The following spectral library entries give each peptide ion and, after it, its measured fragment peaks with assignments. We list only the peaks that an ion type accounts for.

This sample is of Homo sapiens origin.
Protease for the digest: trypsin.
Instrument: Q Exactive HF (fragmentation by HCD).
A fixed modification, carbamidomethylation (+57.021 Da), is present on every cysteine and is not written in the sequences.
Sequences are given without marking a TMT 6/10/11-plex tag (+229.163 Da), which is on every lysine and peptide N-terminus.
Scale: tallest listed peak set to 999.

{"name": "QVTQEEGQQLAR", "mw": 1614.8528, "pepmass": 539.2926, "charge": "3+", "mz": [158.09,175.12,185.13,186.09,230.17,246.16,314.15,330.23,358.23,359.24,429.30,457.30,470.27,487.30,558.34,672.38,686.40,801.42,815.45,930.46], "intensity": [175,586,102,129,479,213,101,143,999,127,146,549,82,170,295,436,209,207,139,114], "ion": ["y1-NH3","y1","internal LA","internal GQ","intact tag","y2","internal GQQ","a1","b1","y3","a2","b2","y4-NH3","y4","b3","y6","b4","y7","b5","y8"]}
Confidence: very strong, 99%